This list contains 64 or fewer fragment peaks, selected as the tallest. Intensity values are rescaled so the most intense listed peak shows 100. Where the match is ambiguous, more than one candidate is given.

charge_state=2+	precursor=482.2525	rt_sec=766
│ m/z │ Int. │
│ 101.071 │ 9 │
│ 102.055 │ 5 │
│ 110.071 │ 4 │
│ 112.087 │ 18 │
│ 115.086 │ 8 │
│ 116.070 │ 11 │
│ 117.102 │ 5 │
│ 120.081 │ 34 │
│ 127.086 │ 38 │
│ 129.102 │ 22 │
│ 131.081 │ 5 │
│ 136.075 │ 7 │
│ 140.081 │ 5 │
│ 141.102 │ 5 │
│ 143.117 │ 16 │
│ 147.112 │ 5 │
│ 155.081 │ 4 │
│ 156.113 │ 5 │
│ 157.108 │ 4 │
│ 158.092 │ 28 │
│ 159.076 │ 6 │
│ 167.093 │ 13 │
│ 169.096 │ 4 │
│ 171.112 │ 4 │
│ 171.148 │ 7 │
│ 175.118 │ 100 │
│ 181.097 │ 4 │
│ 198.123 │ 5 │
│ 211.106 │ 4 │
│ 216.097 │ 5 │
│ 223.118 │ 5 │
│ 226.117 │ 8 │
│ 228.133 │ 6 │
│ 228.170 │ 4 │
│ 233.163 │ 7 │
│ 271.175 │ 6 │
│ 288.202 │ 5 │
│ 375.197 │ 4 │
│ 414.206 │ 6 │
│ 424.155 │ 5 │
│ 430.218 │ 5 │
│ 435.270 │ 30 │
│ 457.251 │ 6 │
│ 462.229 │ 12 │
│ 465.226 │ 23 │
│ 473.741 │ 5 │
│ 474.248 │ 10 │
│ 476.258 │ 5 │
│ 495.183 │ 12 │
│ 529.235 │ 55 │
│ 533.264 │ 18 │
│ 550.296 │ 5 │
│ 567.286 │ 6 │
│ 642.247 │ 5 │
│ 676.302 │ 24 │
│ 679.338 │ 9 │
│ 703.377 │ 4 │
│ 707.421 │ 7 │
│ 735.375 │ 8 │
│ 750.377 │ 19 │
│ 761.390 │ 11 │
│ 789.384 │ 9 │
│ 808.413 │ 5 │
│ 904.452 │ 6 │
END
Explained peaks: 175.12 (y1), 529.24 (b4), 120.08 (Imm-F), 435.27 (y3), 158.09 (y1-NH3), 676.30 (b5), 750.38 (y6), 112.09 (Imm-R-NH3), 533.26 (y4-NH3), 761.39 (a6), 789.38 (b6), 679.34 (y5), 414.21 (b3), 271.18 (y2-NH3), 288.20 (y2), 550.30 (y4), 102.06 (Imm-E), 473.74 (precursor-NH3++), 157.11 (y1-H2O)
Potential peptides:
* (cam)-RAEDFLR - strong
Modifications: carbamidomethylation on the N-terminus; Elemental formula: C41H66N14O13; Precursor error: -3.0 ppm; Cleavages seen: 6 of 6; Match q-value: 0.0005; From protein: Voltage-dependent P/Q-type calcium channel subunit alpha-1A (CACNA1A, O00555); Location: 853-859; Species: Homo sapiens; Neutral mass: 962.490 Da; Order taken from the database: none

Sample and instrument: Digestion enzyme: trypsin. Instrument and fragmentation method: Q Exactive HF, HCD.